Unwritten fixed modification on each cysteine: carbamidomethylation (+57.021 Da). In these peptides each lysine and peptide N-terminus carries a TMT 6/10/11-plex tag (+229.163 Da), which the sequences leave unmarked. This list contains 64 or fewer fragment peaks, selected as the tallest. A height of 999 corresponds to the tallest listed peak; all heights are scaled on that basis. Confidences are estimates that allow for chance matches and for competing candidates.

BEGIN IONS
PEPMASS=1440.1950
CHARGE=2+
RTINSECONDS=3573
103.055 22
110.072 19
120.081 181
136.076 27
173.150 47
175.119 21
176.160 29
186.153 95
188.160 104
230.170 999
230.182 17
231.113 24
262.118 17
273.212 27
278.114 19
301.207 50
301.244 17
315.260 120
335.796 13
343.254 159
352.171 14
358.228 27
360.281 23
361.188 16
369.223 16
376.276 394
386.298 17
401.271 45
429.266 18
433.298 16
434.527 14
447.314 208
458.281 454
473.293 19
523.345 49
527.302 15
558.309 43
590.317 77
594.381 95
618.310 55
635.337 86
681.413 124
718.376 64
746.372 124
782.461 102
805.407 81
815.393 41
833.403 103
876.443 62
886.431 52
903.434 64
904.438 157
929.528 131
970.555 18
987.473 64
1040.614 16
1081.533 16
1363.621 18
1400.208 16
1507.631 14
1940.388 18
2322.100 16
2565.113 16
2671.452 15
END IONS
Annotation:
120.08 imm F
136.08 imm Y
230.17 whole tag
262.12 int FN
278.11 int YN
315.26 a1
343.25 b1
361.19 int NFV
376.28 y1
447.31 y2
458.28 b2
590.32 a3
594.38 y3
618.31 b3
681.41 y4
718.38 y10-NH3++
746.37 b4
782.46 y5
805.41 a5
815.39 b5-H2O
833.40 b5
876.44 a6
886.43 b6-H2O
904.44 b6
929.53 y6
987.47 b7-CH4SO
1363.62 b10-CH4SO
Proposed sequence: LDCQSAM[Oxidation]FNDYNFVFTSFAK
Confidence: 0.99
Molecular formula: C125[13C]8H193N27[15N]2O38S2; Calculated monoisotopic mass: 2878.3712 Da; Error: +1.5 ppm; Explained intensity: 78%; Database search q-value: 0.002; Neutral mass: 2878.375 Da; Order not fixed by the main ion series: M7-V14

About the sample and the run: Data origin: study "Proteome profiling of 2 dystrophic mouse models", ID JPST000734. The sample originates from Mus musculus. Conditions of this sample: strain: C57BL/6 background; material: tibialis anterior muscle; health: mixed: healthy and Duchenne muscular dystrophy models; time: 16 weeks of age; multiplexed genotypes: wild type, mdx, mdx52 (3 mice each); fraction: IEF fraction 24. Proteolysis: trypsin. Which instrument and fragmentation? Q Exactive and HCD.